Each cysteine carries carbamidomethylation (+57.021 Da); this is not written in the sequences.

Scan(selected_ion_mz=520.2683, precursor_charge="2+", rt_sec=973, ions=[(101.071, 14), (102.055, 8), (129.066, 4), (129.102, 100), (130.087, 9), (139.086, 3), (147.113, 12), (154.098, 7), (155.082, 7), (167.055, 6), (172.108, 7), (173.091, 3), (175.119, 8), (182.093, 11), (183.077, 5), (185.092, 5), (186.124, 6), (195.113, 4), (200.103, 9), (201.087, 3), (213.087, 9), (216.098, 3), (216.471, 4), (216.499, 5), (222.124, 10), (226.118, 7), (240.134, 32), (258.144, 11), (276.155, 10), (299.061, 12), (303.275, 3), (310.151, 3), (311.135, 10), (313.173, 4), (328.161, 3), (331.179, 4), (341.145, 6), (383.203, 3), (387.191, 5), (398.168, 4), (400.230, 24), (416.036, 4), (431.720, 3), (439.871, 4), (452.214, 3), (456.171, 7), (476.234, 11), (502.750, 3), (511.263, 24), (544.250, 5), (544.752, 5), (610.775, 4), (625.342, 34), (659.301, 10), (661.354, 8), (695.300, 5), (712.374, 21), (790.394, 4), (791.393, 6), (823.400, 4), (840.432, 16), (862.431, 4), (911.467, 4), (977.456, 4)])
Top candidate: QAQSPQPQR (confident)
PTMs: none | Elemental formula: C42H70N16O15 | Calculated monoisotopic mass: 1038.5207 Da | Error: +1.3 ppm | Intensity explained: 35% | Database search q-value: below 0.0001 | Protein: Synapsin-3 (SYN3, O14994) | Observed mass: 1038.522 Da | Order not fixed by the main ion series: P5-Q6, P7-Q8
Matched peaks: y_5 (625.342); y_3 (400.230); p-H2O²⁺ (511.263); y_6 (712.374); y_7 (840.432); a_1 (101.071); b_2-H2O (182.093); b_3-NH3 (311.135); b_2 (200.103); y_1 (175.119); a_2 (172.108); b_2-NH3 (183.077); y_7-NH3 (823.400); b_4-NH3 (398.168); y_8 (911.467); y_5²⁺ (313.173); b_3-H2O (310.151); y_3-NH3 (383.203); b_3 (328.161)

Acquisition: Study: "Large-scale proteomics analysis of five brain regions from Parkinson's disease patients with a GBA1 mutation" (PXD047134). Origin (species): Homo sapiens. Sample details: material: brain tissue; clinical group: idiopathic Parkinson's disease. enzyme=trypsin. MS/MS on Q Exactive HF, fragmentation by HCD.